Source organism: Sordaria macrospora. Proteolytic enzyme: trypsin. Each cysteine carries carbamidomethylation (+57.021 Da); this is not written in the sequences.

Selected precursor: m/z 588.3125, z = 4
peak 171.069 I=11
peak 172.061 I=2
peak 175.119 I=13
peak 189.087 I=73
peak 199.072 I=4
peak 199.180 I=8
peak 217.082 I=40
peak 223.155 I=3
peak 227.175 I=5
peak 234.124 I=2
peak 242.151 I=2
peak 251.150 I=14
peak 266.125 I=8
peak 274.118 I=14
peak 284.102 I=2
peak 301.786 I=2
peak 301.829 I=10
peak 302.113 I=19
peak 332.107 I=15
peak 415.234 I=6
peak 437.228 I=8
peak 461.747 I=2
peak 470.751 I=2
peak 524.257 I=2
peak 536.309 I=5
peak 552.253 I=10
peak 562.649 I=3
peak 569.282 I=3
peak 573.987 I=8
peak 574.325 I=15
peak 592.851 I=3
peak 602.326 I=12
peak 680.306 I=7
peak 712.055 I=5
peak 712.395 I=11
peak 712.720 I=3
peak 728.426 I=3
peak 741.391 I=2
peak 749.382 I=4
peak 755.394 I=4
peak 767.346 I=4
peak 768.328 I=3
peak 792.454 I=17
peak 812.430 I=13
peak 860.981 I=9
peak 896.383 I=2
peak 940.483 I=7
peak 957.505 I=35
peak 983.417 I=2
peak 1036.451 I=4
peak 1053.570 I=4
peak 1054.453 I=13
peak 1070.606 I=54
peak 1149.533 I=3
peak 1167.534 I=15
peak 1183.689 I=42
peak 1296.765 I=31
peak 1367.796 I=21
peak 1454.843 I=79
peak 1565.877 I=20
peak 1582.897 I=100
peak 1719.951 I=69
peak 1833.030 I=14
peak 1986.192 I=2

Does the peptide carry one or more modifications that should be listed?
No, nothing to report.

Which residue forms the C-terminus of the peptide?
Residue: arginine (R).

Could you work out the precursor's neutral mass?
It comes to 2349.221 Da, via (m/z − 1.00728) × 4.

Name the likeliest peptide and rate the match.
SEDWLHQSALLLQARPQTTR
Certainty: very strong

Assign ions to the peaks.
1582.897 = y14, 1454.843 = y13, 189.087 = a2, 1719.951 = y15, 1070.606 = y9, 1183.689 = y10, 217.082 = b2, 957.505 = y8, 1296.765 = y11, 1367.796 = y12, 1565.877 = y14-17, 302.113 = int(DW), 574.325 = y15^3 13C, 332.107 = b3, 1167.534 = b10, 251.150 = int(LH), 1833.030 = y16, 274.118 = int(DW-28), 1054.453 = b9, 812.430 = y7-17, 175.119 = y1, 602.326 = y5, 712.395 = y18^3 13C, 552.253 = int(DWLH), 199.180 = int(LL-28), 266.125 = int(HQ), 437.228 = int(WLH), 573.987 = y15^3, 940.483 = y8-17, 415.234 = y7^2, 227.175 = int(LL), 712.055 = y18^3, 1036.451 = b9-18, 199.072 = b2-18, 1053.570 = y9-17, 223.155 = int(LH-28), 768.328 = b6, 1149.533 = b10-18, 896.383 = b7, 983.417 = b8, 470.751 = y8-17^2, 741.391 = y6-17

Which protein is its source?
SRP9 domain-containing protein (SMACR_02160, A0A8S8ZYP5), residues 7 to 26.

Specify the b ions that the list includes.
b2, b3, b6, b7, b8, b9 and b10.